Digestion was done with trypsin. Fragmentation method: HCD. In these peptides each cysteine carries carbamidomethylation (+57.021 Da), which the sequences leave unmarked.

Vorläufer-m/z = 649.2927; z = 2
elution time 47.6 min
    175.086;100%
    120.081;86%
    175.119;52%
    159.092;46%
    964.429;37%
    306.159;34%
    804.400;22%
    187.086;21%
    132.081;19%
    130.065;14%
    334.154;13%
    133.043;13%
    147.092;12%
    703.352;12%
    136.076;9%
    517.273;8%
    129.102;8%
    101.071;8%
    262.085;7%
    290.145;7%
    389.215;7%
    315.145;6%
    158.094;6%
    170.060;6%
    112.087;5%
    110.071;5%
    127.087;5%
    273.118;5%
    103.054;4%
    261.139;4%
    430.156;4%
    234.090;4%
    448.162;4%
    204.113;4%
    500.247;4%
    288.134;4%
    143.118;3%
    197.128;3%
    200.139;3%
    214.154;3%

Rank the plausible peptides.
FWCTWQVDR
How sure: 99%

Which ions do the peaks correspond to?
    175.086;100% ?
    120.081;86% F immonium
    175.119;52% y1+
    159.092;46% W immonium
    964.429;37% y7+
    306.159;34% a2+
    804.400;22% y6+
    187.086;21% ?
    132.081;19% ?
    130.065;14% ?
    334.154;13% b2+
    133.043;13% C(cam) immonium
    147.092;12% ?
    703.352;12% y5+
    136.076;9% ?
    517.273;8% y4+
    129.102;8% ?
    101.071;8% Q immonium
    262.085;7% int. CT
    290.145;7% y2+
    389.215;7% y3+
    315.145;6% int. WQ
    158.094;6% y1-NH3+
    170.060;6% ?
    112.087;5% R-NH3 immonium
    110.071;5% ?
    127.087;5% ?
    273.118;5% y2-NH3+
    103.054;4% ?
    261.139;4% ?
    430.156;4% int. WCT-H2O
    234.090;4% int. CT-CO
    448.162;4% int. WCT
    204.113;4% ?
    500.247;4% y4-NH3+
    288.134;4% int. TW
    143.118;3% ?
    197.128;3% ?
    200.139;3% ?
    214.154;3% ?

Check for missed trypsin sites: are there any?
Missed sites: 0.

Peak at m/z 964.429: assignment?
The identity of the m/z 964.429 peak is y7+: the last 7 residues (CTWQVDR), charge 1+.

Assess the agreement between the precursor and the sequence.
The m/z should be 649.2928 in theory, so the error is -0.1 ppm.

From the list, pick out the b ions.
b2.